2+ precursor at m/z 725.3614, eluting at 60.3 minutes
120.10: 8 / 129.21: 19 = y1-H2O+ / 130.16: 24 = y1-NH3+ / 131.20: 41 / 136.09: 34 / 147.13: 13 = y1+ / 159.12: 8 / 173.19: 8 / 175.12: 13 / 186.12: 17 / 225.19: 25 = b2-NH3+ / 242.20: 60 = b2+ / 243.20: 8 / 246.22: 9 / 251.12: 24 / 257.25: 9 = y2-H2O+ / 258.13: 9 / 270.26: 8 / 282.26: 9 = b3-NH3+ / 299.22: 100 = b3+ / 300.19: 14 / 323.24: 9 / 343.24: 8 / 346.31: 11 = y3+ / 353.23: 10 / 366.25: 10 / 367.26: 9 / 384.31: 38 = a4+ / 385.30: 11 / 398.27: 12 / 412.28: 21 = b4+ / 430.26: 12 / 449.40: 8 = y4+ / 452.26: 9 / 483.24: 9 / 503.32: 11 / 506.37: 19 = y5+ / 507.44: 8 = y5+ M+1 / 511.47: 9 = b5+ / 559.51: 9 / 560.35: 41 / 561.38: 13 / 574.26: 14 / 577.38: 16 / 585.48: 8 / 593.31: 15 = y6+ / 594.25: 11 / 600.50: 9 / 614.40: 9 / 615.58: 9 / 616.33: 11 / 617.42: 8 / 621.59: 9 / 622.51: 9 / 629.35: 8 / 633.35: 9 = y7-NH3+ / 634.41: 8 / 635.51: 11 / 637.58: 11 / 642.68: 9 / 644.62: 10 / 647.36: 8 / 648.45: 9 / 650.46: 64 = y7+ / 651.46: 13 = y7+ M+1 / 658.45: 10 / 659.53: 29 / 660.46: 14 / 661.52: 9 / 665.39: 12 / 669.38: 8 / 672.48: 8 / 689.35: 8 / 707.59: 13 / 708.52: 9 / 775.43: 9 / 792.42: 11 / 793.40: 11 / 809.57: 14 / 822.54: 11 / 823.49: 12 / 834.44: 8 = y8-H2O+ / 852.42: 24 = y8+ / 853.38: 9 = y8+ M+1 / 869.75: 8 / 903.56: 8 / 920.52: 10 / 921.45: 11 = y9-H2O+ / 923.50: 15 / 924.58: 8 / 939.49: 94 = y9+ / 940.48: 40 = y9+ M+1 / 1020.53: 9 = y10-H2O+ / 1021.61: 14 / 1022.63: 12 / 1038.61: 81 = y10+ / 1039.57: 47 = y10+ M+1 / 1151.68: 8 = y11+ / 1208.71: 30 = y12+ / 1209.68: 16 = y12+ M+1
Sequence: LQGIVSW[+15.9949]GSGCAQK
Estimated confidence: 0.40
Also possible: none close

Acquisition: The biological source of the sample is Homo sapiens. Conditions of this sample: strain: HEK-293T/17; material: cells, whole-cell extract; extract: streptavidin affinity purification, on-bead tryptic digest. The digest was prepared with trypsin. The mass spectrometer used was Orbitrap Fusion, with HCD as the fragmentation method. Fragments were measured at unit resolution, so match them within 0.5 m/z.